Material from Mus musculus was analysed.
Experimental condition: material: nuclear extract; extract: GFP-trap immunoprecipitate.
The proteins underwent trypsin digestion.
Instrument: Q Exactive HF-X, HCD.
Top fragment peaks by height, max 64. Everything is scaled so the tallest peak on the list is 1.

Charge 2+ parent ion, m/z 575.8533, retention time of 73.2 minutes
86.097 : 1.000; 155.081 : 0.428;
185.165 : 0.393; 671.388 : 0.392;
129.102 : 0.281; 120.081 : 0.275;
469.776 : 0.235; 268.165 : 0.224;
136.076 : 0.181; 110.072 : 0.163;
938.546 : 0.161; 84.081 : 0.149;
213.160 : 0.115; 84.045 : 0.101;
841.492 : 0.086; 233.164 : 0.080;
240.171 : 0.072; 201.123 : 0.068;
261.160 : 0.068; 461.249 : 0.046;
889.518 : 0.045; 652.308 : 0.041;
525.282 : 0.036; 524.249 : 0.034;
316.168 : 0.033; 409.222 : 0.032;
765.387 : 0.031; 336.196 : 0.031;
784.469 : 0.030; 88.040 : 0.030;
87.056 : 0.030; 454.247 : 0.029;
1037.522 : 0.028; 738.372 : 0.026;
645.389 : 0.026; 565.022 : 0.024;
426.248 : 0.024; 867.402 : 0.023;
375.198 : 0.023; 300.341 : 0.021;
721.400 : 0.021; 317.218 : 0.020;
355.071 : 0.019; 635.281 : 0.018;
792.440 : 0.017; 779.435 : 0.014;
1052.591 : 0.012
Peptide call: IVPGLPLGWAK (99%)
PTMs: none; Formula: C57H91N13O12; Precursor mass error: +0.9 ppm; Matched intensity: 71%; Cleavages seen: 5 of 10; From protein: Ubiquitin carboxyl-terminal hydrolase 8 (Usp8, Q80U87); Position in protein: 609-619; Order not shown by the fragments: I1-V2, P6-L7, G8-K11
Annotation: 84.081: imm K-NH3, 86.097: imm L/I, 129.102: y1-H2O, 155.081: int(PG), 185.165: a2, 201.123: y2-NH3, 213.160: b2, 268.165: int(PGL), 336.196: y6^2, 454.247: int(PLGW), 461.249: y4, 469.776: y9^2, 525.282: int(PLGWA), 671.388: y6, 784.469: y7, 841.492: y8, 938.546: y9